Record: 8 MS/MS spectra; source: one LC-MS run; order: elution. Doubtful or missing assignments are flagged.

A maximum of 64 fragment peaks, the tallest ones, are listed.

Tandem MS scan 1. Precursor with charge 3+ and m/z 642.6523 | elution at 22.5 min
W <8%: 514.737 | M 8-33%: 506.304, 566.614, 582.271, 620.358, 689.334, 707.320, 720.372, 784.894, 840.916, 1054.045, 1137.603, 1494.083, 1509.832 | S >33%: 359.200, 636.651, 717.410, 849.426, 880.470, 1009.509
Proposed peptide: EVEEC(+57.02)K(+14.02)KEYPNAFIR
How sure: medium, 80%
Alternatives: EVEEC(+57.02)KK(+14.02)EYPNAFIR - very low, 5%; anything else - very low, 15%
Organism: Arabidopsis thaliana
Fragment annotation, taking the likeliest candidate: y6 2+ (359.200); y4 (506.304); b8-H2O 2+ (514.737); y13 3+ (566.614); y5 (620.358); parent-H2O 3+ (636.651); y6 (717.410); y11 2+ (720.372); y12 2+ (784.894); y13-NH3 2+ (840.916); y13 2+ (849.426); y7 (880.470); y8 (1009.509); y9 (1137.603)

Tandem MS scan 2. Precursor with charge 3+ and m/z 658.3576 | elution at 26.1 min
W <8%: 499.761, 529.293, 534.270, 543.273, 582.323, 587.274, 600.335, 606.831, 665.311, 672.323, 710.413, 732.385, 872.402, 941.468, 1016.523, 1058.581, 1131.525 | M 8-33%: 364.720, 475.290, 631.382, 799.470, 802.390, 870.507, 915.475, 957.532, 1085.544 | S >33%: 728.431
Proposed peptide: SKLAEGTDITSAAPGVSLQK
How sure: fairly high, 90%
PTMs: none
Theoretical neutral mass: 1972.0477 Da
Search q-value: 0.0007
Fragment annotation: y7 2+ (364.720); y4 (475.290); b10-H2O 2+ (499.761); b5 (529.293); b11-H2O 2+ (543.273); PGVSLQ internal (582.323); y6 (631.382); y7-H2O (710.413); y7 (728.431); y8 (799.470); b8 (802.390); y9 (870.507); b9 (915.475); y10 (957.532); b10 (1016.523); y11 (1058.581); b11-H2O (1085.544)

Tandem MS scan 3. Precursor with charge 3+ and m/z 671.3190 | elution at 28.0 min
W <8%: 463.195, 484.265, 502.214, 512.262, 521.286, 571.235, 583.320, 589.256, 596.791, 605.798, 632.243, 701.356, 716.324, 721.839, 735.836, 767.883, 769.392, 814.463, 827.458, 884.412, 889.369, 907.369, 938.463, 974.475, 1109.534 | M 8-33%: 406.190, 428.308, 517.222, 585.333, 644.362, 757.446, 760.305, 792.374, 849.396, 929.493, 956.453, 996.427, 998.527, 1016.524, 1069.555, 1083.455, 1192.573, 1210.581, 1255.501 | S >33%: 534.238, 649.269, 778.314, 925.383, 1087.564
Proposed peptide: SKVISELGDSAFEDQC(+57.02)GR(+14.02)
How sure: fairly high, 85%
Alternatives: anything else - very low, 15%
PTMs: carbamidomethylation on C16 and methylation on R18
Theoretical neutral mass: 2010.9317 Da
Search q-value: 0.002
Fragment annotation: y3 (406.190); y7 2+ (463.195); y4-NH3 (517.222); y5-NH3 (632.243); b6 (644.362); y5 (649.269); b7 (757.446); y6-H2O (760.305); y6 (778.314); b8 (814.463); y7-H2O (907.369); y7 (925.383); b9 (929.493); y8 (996.427); b10 (1016.524); b11-H2O (1069.555); y9 (1083.455); b11 (1087.564); y11 (1255.501)

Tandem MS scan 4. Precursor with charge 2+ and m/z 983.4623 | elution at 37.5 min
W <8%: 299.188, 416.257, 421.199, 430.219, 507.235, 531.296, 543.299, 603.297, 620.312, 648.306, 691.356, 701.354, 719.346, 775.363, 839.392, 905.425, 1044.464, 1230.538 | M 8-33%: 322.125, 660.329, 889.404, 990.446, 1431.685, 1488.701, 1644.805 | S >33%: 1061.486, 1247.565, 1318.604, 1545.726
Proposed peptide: C(+71.04)FVGGLAWATNDEDLQR
How sure: medium, 75%
Alternatives: anything else - very low, 25%
Fragment annotation: b2 (322.125); y3 (416.257); y4 (531.296); b6 (648.306); y5 (660.329); a7 (691.356); b7-H2O (701.354); b7 (719.346); y6 (775.363); y7 (889.404); b8 (905.425); y8 (990.446); y9-NH3 (1044.464); y9 (1061.486); y10-NH3 (1230.538); y10 (1247.565); y11 (1318.604); y12 (1431.685); y13 (1488.701); y14 (1545.726); y15 (1644.805)

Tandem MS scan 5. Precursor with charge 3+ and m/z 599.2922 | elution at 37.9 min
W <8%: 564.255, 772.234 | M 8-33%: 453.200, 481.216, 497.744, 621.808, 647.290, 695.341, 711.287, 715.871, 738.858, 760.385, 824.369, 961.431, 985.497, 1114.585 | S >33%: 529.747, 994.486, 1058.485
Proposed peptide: TAFSFALPHIM(+15.99)GW(+31.99)NR
How sure: fairly high, 85%
Alternatives: anything else - very low, 15%
PTMs: oxidation on M11 and dioxidation on W13
Theoretical neutral mass: 1794.8512 Da
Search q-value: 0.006
Fragment annotation: y7 2+ (481.216); y8-CH4SO 2+ (497.744); y8 2+ (529.747); y4 (564.255); y10 2+ (621.808); y5-CH4SO (647.290); y11 2+ (695.341); y5 (711.287); y12 2+ (738.858); y6 (824.369); y7 (961.431); y8-CH4SO (994.486); y8 (1058.485)

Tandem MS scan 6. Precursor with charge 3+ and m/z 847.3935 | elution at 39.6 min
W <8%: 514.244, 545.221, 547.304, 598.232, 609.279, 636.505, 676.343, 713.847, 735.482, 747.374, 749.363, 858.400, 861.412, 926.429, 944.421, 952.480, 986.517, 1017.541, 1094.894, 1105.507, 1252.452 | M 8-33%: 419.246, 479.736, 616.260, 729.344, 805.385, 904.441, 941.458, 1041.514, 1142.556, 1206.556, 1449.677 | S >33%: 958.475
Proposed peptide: (+57.02)-SAAEEALQSFSGVTM(+15.99)PNAEQPFR
How sure: low, 40%
Alternatives: SAAE(+57.02)EALQSFSGVTM(+15.99)PNAEQPFR - very low, 15%; SAAEE(+57.02)ALQSFSGVTM(+15.99)PNAEQPFR - very low, 15%; anything else - very low, 30%
Fragment annotation, taking the likeliest candidate: y3 (419.246); y8 2+ (479.736); b5 (545.221); y4 (547.304); b6 (616.260); y5 (676.343); b7 (729.344); y6 (747.374); y7 (861.412); b9-H2O (926.429); y8-NH3 (941.458); b9 (944.421); y8 (958.475); y9-CH4SO (1041.514); y9 (1105.507); y10-CH4SO (1142.556); y10 (1206.556); y13 (1449.677)

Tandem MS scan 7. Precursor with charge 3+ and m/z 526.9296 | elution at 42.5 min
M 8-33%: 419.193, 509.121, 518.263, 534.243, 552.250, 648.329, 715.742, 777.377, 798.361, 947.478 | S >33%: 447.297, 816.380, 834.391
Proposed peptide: AEAFVNLGEPNIPIA with an aluminium ion in place of three protons (+23.958 Da) (unlocalised)
How sure: low, 40%
Alternatives: anything else - low, 60%
Fragment annotation: b4 (419.193); b5 (518.263); y7 (777.377); y8-H2O (816.380); y8 (834.391); y9 (947.478)

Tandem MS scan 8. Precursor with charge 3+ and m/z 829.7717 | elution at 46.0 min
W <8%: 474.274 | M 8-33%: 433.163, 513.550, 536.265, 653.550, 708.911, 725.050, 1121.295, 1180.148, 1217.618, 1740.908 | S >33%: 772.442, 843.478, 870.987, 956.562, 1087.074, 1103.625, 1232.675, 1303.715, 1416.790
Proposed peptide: ISNPYGDPNILAEFIAGQLK(+57.02)NR
How sure: very low, 35%
Alternatives: anything else - medium, 65%
Fragment annotation: y3 (474.274); y12 2+ (708.911); y19 3+ (725.050); y6 (772.442); y7 (843.478); y15 2+ (870.987); y8 (956.562); y19 2+ (1087.074); y9 (1103.625); y10 (1232.675); y11 (1303.715); y12 (1416.790)

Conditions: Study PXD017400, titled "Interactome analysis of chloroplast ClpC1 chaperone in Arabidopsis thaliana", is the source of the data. The sample derives from Arabidopsis thaliana. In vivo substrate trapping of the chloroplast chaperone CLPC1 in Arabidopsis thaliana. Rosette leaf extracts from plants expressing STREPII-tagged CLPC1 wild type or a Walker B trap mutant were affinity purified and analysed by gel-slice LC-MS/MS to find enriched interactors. Sample details: material: rosette leaf, StrepTactin affinity eluate. The digesting enzyme was trypsin. Note that the instrument was Q Exactive.